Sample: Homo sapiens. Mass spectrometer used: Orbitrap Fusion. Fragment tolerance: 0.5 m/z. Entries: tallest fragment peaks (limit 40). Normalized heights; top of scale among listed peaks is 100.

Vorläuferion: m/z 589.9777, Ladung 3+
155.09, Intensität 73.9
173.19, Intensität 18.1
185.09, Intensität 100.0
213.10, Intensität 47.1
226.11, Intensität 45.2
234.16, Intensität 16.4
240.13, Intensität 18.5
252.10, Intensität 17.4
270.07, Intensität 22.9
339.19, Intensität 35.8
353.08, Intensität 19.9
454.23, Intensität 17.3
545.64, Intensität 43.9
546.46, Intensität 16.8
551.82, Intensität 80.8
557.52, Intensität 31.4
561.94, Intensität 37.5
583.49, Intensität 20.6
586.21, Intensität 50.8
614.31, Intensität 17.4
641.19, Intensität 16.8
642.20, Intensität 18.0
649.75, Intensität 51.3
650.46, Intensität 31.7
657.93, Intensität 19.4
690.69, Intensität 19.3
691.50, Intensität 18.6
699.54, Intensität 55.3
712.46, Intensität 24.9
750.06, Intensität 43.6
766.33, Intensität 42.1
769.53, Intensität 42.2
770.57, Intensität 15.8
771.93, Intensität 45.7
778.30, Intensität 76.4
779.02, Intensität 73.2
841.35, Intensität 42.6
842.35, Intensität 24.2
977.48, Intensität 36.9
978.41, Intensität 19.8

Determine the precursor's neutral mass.
Computed: 1766.911 Da. Method: (m/z − 1.00728) × 3.

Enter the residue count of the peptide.
It has 16 residues.

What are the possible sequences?
DPGTVANK(+8)K(+8)EEEDLAK(+8) - 99%

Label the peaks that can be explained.
185.09 -> a2+ | 551.82 -> y15+++ | 778.30 -> y14++ | 155.09 -> y1+ | 699.54 -> y12++ | 649.75 -> y11++ | 213.10 -> b2+ | 771.93 -> b14++ | 226.11 -> y2+ | 750.06 -> y13++ | 841.35 -> y7+ | 977.48 -> y8+ | 339.19 -> y3+ | 557.52 -> y9++ | 712.46 -> y6+ | 842.35 -> y7+ M+1 | 270.07 -> b3+ | 353.08 -> b4-H2O+ or b10+++ | 978.41 -> y8+ M+1 | 657.93 -> b12++ | 614.31 -> y10++ | 252.10 -> b3-H2O+ | 454.23 -> y4+

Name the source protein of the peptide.
Signal transducing adapter molecule 1 (STAM, Q92783), residues 163 to 178.

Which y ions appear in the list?
y1, y2, y3, y4, y6, y7, y8, y9, y10, y11, y12, y13, y14 and y15.

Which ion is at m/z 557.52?
It is y9++ at m/z 557.52: the last 9 residues (KKEEEDLAK), charge 2+.

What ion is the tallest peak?
The signal at m/z 185.09 corresponds to a2+, namely the first 2 residues (DP), charge 1+, minus CO.